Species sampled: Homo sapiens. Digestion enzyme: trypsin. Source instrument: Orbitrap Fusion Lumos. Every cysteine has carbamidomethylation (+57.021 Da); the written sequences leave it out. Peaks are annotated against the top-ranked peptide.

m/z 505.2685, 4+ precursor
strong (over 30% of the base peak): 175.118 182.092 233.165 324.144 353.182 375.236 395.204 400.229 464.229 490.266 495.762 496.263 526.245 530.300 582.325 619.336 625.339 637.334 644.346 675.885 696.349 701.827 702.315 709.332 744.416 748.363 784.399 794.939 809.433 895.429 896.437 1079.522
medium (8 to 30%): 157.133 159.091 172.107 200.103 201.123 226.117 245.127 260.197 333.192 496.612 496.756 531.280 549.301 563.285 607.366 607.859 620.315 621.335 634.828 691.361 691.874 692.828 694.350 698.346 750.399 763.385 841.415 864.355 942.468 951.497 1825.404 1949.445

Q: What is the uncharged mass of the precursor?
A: 2017.045 Da, from (m/z − 1.00728) × 4.

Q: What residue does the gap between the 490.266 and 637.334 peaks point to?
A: With a residue mass of 147.068, phenylalanine (F) matches the gap of 147.068.

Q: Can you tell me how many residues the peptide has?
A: Number of residues: 18.

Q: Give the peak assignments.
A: 175.118 y1 | 375.236 y3 | 490.266 y4 | 637.334 y5 | 675.885 y11 2+ | 744.416 y12 2+ | 496.612 y12 3+ | 794.939 y13 2+ | 530.300 y13 3+ | 582.325 y15 3+ | 625.339 y16 3+ | 644.346 y17 3+ | 634.828 b12 2+ | 245.127 y2-NH3 | 395.204 int. GVTH

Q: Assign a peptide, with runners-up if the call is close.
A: SGEGVTHHRPPLLFDLSR, 99%

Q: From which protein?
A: Arylsulfatase D (ARSD, P51689), residues 504 to 521.

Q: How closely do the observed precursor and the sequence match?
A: Calculation gives m/z 505.2696, hence an error of -2.2 ppm.

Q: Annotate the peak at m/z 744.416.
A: That peak, m/z 744.416, is y12 2+: the last 12 residues (HHRPPLLFDLSR), charge 2+.